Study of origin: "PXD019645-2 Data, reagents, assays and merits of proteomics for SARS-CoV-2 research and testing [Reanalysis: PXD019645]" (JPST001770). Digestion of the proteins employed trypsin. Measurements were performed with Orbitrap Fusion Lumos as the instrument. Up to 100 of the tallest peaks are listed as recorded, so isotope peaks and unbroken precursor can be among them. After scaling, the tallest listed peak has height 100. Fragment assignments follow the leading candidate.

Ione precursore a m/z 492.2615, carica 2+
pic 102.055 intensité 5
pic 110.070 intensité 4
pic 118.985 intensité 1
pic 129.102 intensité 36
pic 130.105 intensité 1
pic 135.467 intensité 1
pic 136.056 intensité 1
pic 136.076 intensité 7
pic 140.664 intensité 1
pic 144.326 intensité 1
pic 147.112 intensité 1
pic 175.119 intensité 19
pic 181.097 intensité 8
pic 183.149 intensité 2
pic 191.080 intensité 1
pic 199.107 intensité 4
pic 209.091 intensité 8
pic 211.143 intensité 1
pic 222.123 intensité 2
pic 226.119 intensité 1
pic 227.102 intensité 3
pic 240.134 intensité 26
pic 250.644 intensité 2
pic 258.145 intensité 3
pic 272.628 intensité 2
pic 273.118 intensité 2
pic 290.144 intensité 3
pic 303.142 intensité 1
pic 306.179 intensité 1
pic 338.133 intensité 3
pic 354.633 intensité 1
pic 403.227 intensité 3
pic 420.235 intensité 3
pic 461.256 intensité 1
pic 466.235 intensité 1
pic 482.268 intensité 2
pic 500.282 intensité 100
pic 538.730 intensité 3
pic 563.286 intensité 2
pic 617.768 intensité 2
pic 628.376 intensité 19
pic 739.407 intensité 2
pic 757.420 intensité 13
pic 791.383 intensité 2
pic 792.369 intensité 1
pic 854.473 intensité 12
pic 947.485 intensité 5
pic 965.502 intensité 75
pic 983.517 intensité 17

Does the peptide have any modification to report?
No modifications to list.

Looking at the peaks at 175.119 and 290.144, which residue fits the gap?
Taking the difference yields 115.025, in agreement with aspartate (D), residue mass 115.027.

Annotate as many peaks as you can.
175.119 is y1, 290.144 is y2, 403.227 is y3, 500.282 is y4, 250.644 is y4 2+, 628.376 is y5, 757.420 is y6, 854.473 is y7, 227.102 is b2, 273.118 is y2-NH3, 482.268 is y4-H2O, 306.179 is y5-NH3 2+, 739.407 is y6-H2O, 209.091 is b2-H2O, 338.133 is b3-H2O, 563.286 is b5-H2O, 791.383 is b7-H2O, 792.369 is b7-NH3, 102.055 is a1, 199.107 is a2, 983.517 is precursor, 183.149 is int PI-CO, 211.143 is int PI, 240.134 is int EK-H2O, 258.145 is int EK

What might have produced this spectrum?
1. EPEKPIDR: 0.99

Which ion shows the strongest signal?
The peak at m/z 500.282 is y4: the last 4 residues (PIDR), charge 1+.

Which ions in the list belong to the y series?
y1, y2, y3, y4, y5, y6 and y7.

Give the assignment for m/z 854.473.
At m/z 854.473 the ion is y7, which denotes the last 7 residues (PEKPIDR), charge 1+.

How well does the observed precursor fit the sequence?
The expected m/z is 492.2615, making the error +0.1 ppm.